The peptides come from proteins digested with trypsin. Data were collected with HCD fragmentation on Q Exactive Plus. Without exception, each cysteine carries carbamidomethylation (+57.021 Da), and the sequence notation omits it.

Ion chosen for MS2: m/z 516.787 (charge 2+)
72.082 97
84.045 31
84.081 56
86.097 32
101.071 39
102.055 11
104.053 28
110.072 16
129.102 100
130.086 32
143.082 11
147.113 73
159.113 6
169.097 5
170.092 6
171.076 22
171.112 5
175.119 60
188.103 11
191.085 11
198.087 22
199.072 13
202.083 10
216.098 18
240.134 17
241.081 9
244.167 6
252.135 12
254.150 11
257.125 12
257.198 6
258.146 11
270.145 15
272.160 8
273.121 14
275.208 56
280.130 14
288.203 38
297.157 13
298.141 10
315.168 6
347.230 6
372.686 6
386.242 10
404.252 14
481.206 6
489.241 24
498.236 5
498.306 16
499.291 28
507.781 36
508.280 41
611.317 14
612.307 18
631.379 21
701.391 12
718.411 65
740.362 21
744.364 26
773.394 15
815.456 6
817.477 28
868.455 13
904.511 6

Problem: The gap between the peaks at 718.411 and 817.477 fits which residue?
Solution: gap=99.066; residue=valine (V); residue mass=99.068

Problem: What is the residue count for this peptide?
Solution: The peptide has 9 residues.

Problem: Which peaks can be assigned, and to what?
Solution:
y1 +K	147.11
y2 +K	275.21
y3 +E	404.25
y5 +NL	631.38
y6 +S	718.41
y7 +V	817.48
y8 +S	904.51
b2 +QS	216.10
b3 +V	315.17
y1-H2O	129.10
y1-NH3	130.09
y2-H2O	257.20
y3-H2O	386.24
y6-NH3	701.39
b2-H2O	198.09
b2-NH3	199.07
b3-H2O	297.16
b3-NH3	298.14
b5-H2O	498.24
b6-H2O	611.32
b7-H2O	740.36
b8-H2O	868.46
a1	101.07
a2	188.10
parent-H2O^2	507.78
parent-NH3^2	508.28
internal SN	202.08
internal EK-H2O	240.13
internal EK	258.15
immonium V	72.08
immonium E-H2O	84.05
immonium K-NH3	84.08
immonium L/I	86.10
immonium E	102.06

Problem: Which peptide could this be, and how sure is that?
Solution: QSVSNLEKK
Conf.: confident